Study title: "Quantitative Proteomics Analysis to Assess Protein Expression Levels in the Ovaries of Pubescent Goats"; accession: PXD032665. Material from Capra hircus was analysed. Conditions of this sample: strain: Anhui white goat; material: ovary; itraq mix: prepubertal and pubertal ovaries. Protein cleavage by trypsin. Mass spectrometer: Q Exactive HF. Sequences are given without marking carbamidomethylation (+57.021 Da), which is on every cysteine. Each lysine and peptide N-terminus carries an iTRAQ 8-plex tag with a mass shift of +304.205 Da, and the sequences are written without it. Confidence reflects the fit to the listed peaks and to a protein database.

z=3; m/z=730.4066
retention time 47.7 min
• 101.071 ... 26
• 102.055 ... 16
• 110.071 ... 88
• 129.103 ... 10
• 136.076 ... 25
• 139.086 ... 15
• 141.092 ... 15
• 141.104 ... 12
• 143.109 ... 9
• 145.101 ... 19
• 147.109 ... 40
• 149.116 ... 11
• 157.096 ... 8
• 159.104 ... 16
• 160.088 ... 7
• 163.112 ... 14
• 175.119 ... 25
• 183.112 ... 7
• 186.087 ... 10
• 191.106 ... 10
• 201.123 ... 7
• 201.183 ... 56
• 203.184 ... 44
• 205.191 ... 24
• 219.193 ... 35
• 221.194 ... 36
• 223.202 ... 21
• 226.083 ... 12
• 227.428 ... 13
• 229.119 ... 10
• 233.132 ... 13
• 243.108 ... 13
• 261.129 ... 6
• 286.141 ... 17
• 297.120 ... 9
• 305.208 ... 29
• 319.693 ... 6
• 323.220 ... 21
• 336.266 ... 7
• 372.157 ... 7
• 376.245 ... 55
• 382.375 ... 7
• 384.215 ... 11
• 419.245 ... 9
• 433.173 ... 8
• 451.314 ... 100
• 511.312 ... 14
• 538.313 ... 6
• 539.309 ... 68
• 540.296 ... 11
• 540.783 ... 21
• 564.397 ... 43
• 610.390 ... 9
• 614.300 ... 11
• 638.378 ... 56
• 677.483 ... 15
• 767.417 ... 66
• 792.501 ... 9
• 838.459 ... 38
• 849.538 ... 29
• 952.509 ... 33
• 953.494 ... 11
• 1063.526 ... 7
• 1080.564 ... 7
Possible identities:
* AYVEANQM[Oxidation]LGDLIK (confidence 0.99)
Elemental formula: C83[13C]14H161N23[15N]2O29S; Calculated monoisotopic mass: 2188.2023 Da; Mass error: -2.0 ppm; Matched intensity: 48%; Bonds covered: 12 of 13; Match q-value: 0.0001; Species: Capra hircus; Precursor neutral mass: 2188.198 Da; Residues whose order the peaks leave open: M8-L9
Matched peaks: 451.314 [y1], 564.397 [y2], 677.483 [y3], 792.501 [y4], 849.538 [y5], 376.245 [b1], 539.309 [b2], 638.378 [b3], 767.417 [b4], 838.459 [b5], 952.509 [b6], 1080.564 [b7], 1063.526 [b7-NH3], 511.312 [a2], 610.390 [a3], 186.087 [internal-AN], 243.108 [internal-NQ], 433.173 [internal-M[Oxidation]LGD], 101.071 [immonium Q], 102.055 [immonium E], 136.076 [immonium Y], 305.208 [whole tag]